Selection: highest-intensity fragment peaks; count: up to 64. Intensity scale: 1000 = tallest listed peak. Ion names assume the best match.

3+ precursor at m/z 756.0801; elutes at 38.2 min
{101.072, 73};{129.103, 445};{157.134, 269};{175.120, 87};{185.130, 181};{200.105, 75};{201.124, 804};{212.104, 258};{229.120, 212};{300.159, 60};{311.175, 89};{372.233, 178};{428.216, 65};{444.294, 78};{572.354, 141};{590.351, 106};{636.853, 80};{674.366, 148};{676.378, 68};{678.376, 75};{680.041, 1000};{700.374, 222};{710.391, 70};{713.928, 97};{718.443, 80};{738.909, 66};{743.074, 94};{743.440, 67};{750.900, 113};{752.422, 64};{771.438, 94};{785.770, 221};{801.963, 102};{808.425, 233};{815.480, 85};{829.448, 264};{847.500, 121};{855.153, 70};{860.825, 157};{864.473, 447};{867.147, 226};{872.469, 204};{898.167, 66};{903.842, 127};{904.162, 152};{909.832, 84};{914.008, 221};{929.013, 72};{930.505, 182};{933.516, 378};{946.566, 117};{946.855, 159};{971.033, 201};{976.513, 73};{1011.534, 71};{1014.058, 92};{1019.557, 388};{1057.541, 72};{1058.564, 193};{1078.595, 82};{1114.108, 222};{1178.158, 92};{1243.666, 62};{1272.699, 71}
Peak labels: 175.120 = y1, 372.233 = y6 2+, 713.928 = y12 2+, 771.438 = y13 2+, 864.473 = y15 2+, 914.008 = y16 2+, 971.033 = y17 2+, 1019.557 = y18 2+, 680.041 = y18 3+, 229.120 = b2, 201.124 = a2, 311.175 = int(PNV)
Peptide matches:
#1 DIPNVGEDVLKDLDERGIIR, good, 90%
Chemical formula: C97H164N28O34
Theoretical neutral mass: 2265.1965 Da
Cleavages seen: 8 of 19
Protein's organism: Acididesulfobacillus acetoxydans
Neutral mass: 2265.218 Da
Stretches of unproven order: D1-I2, G6-E7, V9-D14, E15-I19

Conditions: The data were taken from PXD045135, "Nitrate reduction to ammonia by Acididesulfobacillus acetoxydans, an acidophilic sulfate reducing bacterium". Species sampled: Acididesulfobacillus acetoxydans. Sample conditions: strain: DSM 29876; material: cells; medium: anoxic basal medium with glycerol and yeast extract; time: mid-exponential phase; treatment: sulfate as electron acceptor (20 mM sulfate). enzyme=trypsin. Instrument used: Orbitrap Exploris 480. Fragmentation used: HCD.